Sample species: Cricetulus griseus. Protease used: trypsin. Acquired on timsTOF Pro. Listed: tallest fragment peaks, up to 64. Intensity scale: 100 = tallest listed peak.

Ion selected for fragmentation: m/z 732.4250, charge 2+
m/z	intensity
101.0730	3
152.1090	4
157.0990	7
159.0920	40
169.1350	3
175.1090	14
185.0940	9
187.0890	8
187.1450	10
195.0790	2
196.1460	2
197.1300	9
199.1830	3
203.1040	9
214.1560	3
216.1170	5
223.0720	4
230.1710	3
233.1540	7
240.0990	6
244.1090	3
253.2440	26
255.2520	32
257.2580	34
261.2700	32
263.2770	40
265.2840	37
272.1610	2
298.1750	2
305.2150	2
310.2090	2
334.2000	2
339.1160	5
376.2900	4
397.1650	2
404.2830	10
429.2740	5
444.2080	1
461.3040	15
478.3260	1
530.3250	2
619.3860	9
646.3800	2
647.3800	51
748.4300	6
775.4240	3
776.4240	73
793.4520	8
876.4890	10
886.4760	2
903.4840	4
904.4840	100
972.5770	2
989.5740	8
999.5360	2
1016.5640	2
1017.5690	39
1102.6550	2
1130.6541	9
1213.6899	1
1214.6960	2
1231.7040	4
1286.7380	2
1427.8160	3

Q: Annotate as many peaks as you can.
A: 334.2000 is y3, 404.2830 is b1, 461.3040 is b2, 647.3800 is b3, 776.4240 is b4, 904.4840 is b5, 1017.5690 is b6, 1130.6541 is b7, 1231.7040 is b8, 429.2740 is y4-H2O, 886.4760 is b5-H2O, 1213.6899 is b8-H2O, 376.2900 is a1, 619.3860 is a3, 748.4300 is a4, 876.4890 is a5, 989.5740 is a6, 1102.6550 is a7, 175.1090 is TT-CO internal, 185.0940 is TT-H2O internal, 203.1040 is TT internal, 244.1090 is GW internal, 159.0920 is immonium W, 305.2150 is whole tag, 1214.6960 is b8-H2O+i

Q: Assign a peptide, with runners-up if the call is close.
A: [+304.2071]-VGWEQLLTTI
Confidence: 99%